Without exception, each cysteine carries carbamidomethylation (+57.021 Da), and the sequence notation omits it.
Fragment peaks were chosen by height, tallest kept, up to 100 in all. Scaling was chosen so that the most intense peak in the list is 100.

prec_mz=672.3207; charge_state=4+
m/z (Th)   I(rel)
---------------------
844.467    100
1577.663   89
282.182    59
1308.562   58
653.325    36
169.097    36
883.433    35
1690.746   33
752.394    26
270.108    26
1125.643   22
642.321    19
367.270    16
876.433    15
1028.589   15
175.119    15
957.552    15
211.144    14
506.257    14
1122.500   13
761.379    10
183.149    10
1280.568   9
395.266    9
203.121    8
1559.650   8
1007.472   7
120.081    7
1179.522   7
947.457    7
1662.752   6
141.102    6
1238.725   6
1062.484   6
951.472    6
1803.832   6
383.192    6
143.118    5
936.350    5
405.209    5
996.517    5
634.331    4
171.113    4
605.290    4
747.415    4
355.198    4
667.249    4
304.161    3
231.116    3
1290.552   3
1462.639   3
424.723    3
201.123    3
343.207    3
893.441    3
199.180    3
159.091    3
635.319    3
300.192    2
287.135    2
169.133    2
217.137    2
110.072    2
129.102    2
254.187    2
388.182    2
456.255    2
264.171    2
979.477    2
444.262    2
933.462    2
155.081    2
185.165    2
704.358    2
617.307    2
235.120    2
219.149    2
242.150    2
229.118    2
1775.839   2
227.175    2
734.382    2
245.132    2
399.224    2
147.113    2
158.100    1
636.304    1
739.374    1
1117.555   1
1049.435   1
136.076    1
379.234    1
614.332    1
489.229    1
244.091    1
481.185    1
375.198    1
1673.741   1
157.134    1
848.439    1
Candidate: LRGEGEPHMDGEPGDLIMVFTTER
Match probability: 99%
Modified residues: none | Formula: C114H180N32O39S2 | Matched intensity: 55% | Bonds covered: 18 of 23 | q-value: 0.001
Annotation:
y1	175.119
y2	304.161
y3	405.209
y4	506.257
y5	653.325
y6	752.394
y7	883.433
y8	996.517
b4	456.255
b6	642.321
b7	739.374
b8	876.433
b9	1007.472
b10	1122.500
b11	1179.522
b12	1308.562
b14	1462.639
b15	1577.663
b16	1690.746
b17	1803.832
y2-NH3	287.135
y3-NH3	388.182
y4-NH3	489.229
y5-H2O	635.319
y5-NH3	636.304
y6-H2O	734.382
b12-H2O	1290.552
b15-H2O	1559.650
a8	848.439
a9	979.477
a12	1280.568
a16	1662.752
a17	1775.839
internal-PG	155.081
internal-LI-CO	199.180
internal-DL-CO	201.123
internal-MV-CO	203.121
internal-IM-CO	217.137
internal-LI	227.175
internal-DL	229.118
internal-MV	231.116
internal-PH	235.120
internal-GEG	244.091
internal-IM	245.132
internal-PGD	270.108
internal-PGDL	383.192
internal-GDLI	399.224
internal-PHMD	481.185
internal-PHMDGE	667.249
imm H	110.072
imm F	120.081

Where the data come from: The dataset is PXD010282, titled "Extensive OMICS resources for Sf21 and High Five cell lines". Species listed for the study: Spodoptera frugiperda and Trichoplusia ni. Sample details: strain: Sf21; material: cells; extract: tryptic peptides, high pH reversed-phase prefractionated; method: MaxQuant Andromeda peak list, HCD FTMS. Digestion of the proteins employed trypsin. Processing: isotope clusters collapsed and converted to charge 1; other peaks left as measured.